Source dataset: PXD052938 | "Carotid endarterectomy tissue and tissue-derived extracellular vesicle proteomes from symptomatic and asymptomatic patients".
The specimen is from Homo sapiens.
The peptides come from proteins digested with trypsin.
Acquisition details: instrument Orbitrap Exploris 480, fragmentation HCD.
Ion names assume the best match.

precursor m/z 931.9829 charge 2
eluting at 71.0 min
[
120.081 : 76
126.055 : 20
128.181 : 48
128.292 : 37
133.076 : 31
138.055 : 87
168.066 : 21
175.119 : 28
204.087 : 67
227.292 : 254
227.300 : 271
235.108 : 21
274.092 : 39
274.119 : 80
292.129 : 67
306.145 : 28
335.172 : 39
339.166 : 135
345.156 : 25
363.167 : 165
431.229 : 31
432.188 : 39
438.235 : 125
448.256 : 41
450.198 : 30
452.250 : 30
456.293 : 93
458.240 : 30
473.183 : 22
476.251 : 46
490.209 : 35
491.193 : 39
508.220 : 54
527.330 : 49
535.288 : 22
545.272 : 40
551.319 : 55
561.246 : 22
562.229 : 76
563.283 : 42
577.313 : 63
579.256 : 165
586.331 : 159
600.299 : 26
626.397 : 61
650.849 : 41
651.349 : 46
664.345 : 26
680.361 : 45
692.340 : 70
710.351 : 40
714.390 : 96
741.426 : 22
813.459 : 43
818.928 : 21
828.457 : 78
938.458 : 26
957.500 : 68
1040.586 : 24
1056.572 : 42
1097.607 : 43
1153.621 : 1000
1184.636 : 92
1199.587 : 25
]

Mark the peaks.
- y1 +R, 175.12
- y4 +PIA, 456.29
- y5 +A, 527.33
- y6 +V, 626.40
- y7 +D, 741.43
- y8 +S, 828.46
- y9 +E, 957.50
- y10 +V, 1056.57
- y11 +P, 1153.62
- y11 2+, 577.31
- y12 2+ +F, 650.85
- b3 +GSF, 292.13
- b4 +A, 363.17
- b5 +L, 476.25
- b6 +S, 563.28
- b7 +F, 710.35
- b3-H2O, 274.12
- b4-H2O, 345.16
- b5-H2O, 458.24
- b6-H2O, 545.27
- b7-H2O, 692.34
- a4, 335.17
- a5, 448.26
- a6, 535.29
- int SF, 235.11
- int SFA, 306.15
- int SFPV, 431.23
- F immonium, 120.08
- y12 2+ 13C, 651.35

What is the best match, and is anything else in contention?
GSFALSFPVESDVAPIAR
Confidence: very strong, 99%

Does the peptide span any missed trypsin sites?
None were missed.

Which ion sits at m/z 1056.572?
The peak at m/z 1056.572 belongs to y10, i.e. the last 10 residues (VESDVAPIAR), charge 1+.

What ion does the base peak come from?
That's y11 at m/z 1153.621, in other words the last 11 residues (PVESDVAPIAR), charge 1+.